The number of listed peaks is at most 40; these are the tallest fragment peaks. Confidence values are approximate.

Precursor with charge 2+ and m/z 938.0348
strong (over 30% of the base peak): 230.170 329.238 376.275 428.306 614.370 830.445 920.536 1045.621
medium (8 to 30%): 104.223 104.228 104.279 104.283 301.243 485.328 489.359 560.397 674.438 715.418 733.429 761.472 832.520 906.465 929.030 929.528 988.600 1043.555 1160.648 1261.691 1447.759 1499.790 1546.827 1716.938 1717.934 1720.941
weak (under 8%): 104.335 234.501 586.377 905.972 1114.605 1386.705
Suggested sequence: [TMT6plex]-VVGETN[Deamidated]GGVASNAIK[TMT6plex]
ID confidence: 0.99
Not ruled out: nothing close
Chemical formula: C75[13C]8H141N19[15N]2O27
Monoisotopic mass: 1874.0515 Da
Mass error: +1.9 ppm
Bonds covered: 13 of 14
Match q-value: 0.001
Observed mass: 1874.055 Da
Order not shown by the fragments: G8-V9
Fragment assignments:
cleaved tag	230.17
a1	301.24
b1	329.24
y1	376.28
b2	428.31
b3	485.33
y2	489.36
y3	560.40
a4	586.38
b4	614.37
y4	674.44
b5	715.42
y5	761.47
b6	830.45
p-H2O^2+	929.03
p-H2O^2+ 13C	929.53
y8	988.60
b9	1043.56
y9	1045.62
y10	1160.65
y11	1261.69
b13	1386.71
y13	1447.76
b14	1499.79
y14	1546.83

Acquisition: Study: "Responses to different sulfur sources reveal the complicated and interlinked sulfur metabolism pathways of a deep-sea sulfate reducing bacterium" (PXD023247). This sample is of Oceanidesulfovibrio marinus origin. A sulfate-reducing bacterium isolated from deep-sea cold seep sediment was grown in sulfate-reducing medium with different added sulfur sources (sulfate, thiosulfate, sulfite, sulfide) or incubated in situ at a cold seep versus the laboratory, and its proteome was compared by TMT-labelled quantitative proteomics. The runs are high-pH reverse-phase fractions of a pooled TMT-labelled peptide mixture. Recorded for this sample: run type: fraction series; strain: CS1; material: cells. The protease here was trypsin. Fragmentation by HCD; spectra measured on Q Exactive Plus.